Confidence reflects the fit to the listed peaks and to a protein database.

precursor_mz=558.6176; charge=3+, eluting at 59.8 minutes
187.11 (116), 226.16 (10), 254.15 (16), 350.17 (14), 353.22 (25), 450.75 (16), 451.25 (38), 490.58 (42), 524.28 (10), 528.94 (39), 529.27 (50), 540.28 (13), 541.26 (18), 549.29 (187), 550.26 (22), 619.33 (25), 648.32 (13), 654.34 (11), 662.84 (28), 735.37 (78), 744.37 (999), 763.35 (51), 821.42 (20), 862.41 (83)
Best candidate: HRGPGLASGQLYSYPA
Match probability: 0.60
Fragment assignments: y2 (187.11), y3 (350.17), b12^2 (619.33), b13^2 (662.84), b14-H2O^2 (735.37), b14^2 (744.37)

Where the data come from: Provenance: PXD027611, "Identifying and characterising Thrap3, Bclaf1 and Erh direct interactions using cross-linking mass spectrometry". Material from Mus musculus was analysed. Recorded for this sample: strain: mouse embryonic stem cells; material: nuclear extract; treatment: DSSO cross-linking; extract: anti-ARID1A immunoprecipitation, high-pH reversed-phase fractionated. The proteins underwent trypsin digestion. Setup: Orbitrap Fusion Lumos, CID.